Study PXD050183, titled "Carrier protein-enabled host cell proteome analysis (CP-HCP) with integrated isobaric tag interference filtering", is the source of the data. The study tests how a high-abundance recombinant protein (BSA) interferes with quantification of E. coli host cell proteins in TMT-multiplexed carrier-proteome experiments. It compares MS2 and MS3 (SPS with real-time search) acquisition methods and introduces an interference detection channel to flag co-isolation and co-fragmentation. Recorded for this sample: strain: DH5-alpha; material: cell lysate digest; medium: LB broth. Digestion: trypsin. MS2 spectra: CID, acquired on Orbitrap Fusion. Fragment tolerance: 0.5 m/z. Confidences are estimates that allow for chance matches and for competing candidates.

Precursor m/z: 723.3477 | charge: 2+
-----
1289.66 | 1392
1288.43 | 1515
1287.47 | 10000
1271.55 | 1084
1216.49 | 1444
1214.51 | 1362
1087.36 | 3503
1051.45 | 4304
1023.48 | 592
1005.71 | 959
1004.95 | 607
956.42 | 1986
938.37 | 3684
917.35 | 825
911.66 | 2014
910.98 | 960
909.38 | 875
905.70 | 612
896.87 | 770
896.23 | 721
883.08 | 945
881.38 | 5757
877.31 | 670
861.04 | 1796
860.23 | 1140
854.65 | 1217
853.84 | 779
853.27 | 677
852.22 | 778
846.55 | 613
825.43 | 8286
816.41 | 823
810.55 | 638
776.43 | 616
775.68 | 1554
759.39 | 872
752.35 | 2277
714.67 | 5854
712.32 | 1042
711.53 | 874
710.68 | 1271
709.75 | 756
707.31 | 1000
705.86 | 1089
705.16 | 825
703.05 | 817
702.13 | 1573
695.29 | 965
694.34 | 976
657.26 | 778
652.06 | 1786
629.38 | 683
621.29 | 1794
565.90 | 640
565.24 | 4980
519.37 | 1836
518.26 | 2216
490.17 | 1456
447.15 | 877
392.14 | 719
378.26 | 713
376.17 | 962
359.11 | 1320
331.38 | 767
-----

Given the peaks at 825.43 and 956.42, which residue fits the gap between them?
The residue mass of methionine (M) is 131.04, which matches the gap of 130.99.

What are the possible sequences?
* (+229.16)-EMMMEGLYGR | 99%

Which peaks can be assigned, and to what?
359.11: b1
378.26: y3-NH3
490.17: b2
565.24: y5
621.29: b3
694.34: y6
714.67: p-H2O 2+
752.35: b4
825.43: y7
881.38: b5
938.37: b6
956.42: y8
1023.48: a7
1051.45: b7
1087.36: y9
1214.51: b8
1271.55: b9

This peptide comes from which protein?
Glutaminase 1 (glsA1, Q8XD23), residues 237 to 246.

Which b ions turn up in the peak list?
b1, b2, b3, b4, b5, b6, b7, b8 and b9.

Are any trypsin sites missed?
Missed cleavages: none.

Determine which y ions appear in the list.
y5, y6, y7, y8 and y9.